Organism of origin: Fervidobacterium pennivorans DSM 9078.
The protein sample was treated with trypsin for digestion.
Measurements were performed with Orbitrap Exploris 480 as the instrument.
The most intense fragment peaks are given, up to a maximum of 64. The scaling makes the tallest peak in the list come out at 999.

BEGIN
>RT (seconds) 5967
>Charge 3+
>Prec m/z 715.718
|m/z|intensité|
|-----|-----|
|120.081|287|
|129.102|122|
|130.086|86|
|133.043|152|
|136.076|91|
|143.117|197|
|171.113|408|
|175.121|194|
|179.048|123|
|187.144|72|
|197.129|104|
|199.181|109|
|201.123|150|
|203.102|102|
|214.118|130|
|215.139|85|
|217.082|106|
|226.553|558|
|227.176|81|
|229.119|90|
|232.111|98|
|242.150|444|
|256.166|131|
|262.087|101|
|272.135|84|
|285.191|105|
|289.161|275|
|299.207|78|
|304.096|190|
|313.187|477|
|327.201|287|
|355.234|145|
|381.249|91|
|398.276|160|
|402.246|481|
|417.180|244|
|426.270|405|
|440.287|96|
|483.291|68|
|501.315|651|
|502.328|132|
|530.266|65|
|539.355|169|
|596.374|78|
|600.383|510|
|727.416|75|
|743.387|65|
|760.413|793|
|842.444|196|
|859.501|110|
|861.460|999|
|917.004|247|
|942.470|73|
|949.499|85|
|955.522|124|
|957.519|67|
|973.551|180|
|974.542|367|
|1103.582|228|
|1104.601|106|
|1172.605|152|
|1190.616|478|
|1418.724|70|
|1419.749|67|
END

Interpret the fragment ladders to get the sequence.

The precursor is at m/z 715.718, its charge is 3+, and its neutral mass is 2144.132 Da.

y ions: C-terminus first, starting mass water plus a proton (19.018):
y1 175.121: +156.103 = R
y2 289.161: +114.040 = N
y3 402.246: +113.085 = L/I
y4 501.315: +99.069 = V
y5 600.383: +99.068 = V
y6 760.413: +160.030 = C(+57.02)
y7 861.460: +101.047 = T
y8 974.542: +113.082 = L/I
y9 1103.582: +129.040 = E
y10 1190.616: +87.034 = S
y12 1418.724: +228.108 = a gap, perhaps D + L/I, or E + V, or M + P
Mass difference, last y ion to MH+: 726.42 = residues not identified by this step

Here is the b series, read from the N-terminus and starting from a proton (1.007):
b2 171.113: +170.106 = a gap, perhaps A + V, or G + L/I
b3 242.150: +71.037 = A
b4 313.187: +71.037 = A
b5 426.270: +113.083 = L/I
b6 539.355: +113.085 = L/I
b7 596.374: +57.019 = G
b8 727.416: +131.042 = M
b9 842.444: +115.028 = D
b10 955.522: +113.078 = L/I

Sequence with mass gaps: [gap 170.106]AALLGMDLSELTC[+57.0215]VVLNR. Any L could be I.

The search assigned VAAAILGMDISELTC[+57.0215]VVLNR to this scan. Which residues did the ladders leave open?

VA weighs 170.106, for the gap of 170.106.
Its calculated mass is 2144.133 Da, and the precursor gives 2144.132.

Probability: 99%
Assigned peaks: y1 (175.121); y2 (289.161); y3 (402.246); y4 (501.315); y5 (600.383); y6 (760.413); y7 (861.460); y8 (974.542); y9 (1103.582); y10 (1190.616); y12 (1418.724); b2 (171.113); b3 (242.150); b4 (313.187); b5 (426.270); b6 (539.355); b7 (596.374); b8 (727.416); b9 (842.444); b10 (955.522); y2-NH3 (272.135); y6-NH3 (743.387); y8-NH3 (957.519); y10-H2O (1172.605); a2 (143.117); a4 (285.191); a5 (398.276); int(LT-CO) (187.144); int(LT-H2O) (197.129); int(IL-CO) (199.181); int(IS) (201.123); int(AAA) (214.118); int(LT) (215.139); int(SE) (217.082); int(IL) (227.176); int(DI) (229.119); int(AAI) (256.166); int(TC[+57.0215]) (262.087); int(GMD) (304.096); int(VLN) (327.201); int(AILG) (355.234); int(LGMD) (417.180); immonium C(cam) (133.043)